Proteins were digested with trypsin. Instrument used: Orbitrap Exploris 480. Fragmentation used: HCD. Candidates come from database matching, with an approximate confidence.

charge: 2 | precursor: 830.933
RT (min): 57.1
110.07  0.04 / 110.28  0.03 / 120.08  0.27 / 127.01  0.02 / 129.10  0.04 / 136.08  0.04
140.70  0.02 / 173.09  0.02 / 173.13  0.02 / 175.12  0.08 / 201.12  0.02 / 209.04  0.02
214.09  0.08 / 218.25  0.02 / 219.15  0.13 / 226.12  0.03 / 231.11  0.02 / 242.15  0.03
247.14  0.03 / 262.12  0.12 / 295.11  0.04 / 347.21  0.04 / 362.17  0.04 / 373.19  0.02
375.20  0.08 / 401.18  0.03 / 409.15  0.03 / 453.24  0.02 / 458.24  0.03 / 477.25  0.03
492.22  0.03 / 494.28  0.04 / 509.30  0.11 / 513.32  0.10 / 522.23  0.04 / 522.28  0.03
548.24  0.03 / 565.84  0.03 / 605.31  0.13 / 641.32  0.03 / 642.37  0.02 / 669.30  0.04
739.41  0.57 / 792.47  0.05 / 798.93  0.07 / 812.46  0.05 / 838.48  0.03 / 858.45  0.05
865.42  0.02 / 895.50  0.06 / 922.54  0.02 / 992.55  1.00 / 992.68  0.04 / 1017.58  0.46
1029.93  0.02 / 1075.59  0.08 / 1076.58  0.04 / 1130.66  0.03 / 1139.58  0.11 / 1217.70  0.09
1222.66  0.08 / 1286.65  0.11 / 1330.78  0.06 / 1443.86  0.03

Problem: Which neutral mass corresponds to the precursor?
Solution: The neutral mass is 1659.851 Da, from (m/z − 1.00728) × 2.

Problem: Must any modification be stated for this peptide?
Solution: Yes, it is modified: oxidation on M6.

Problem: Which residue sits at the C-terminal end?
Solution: That is arginine (R).

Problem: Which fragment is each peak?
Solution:
y1 +R 175.12
y4 +PIQ 513.32
y6 +PE 739.41
y7 +V 838.48
y8 +G 895.50
y9 +P 992.55
y10 +M[Oxidation] 1139.58
y11 +F 1286.65
b3 +GGF 262.12
b4 +L 375.20
b5 +F 522.28
b6 +M[Oxidation] 669.30
y10-CH4SO 1075.59
y11-CH4SO 1222.66
b6-CH4SO 605.31
b9-CH4SO 858.45
a4 347.21
a5 494.28
a6 641.32
p-CH4SO 2+ 798.93
IQ internal 242.15
FM[Oxidation] internal 295.11
immonium F 120.08

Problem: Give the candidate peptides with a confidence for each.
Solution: GGFLFM[Oxidation]PGVPEPIQR
Match confidence: 0.99

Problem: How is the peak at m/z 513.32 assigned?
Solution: Assignment for m/z 513.32: y4, i.e. the last 4 residues (PIQR), charge 1+.

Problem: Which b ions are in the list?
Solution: b3, b4, b5 and b6.

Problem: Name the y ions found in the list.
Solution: y1, y4, y6, y7, y8, y9, y10 and y11.

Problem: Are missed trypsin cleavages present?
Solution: The peptide contains none.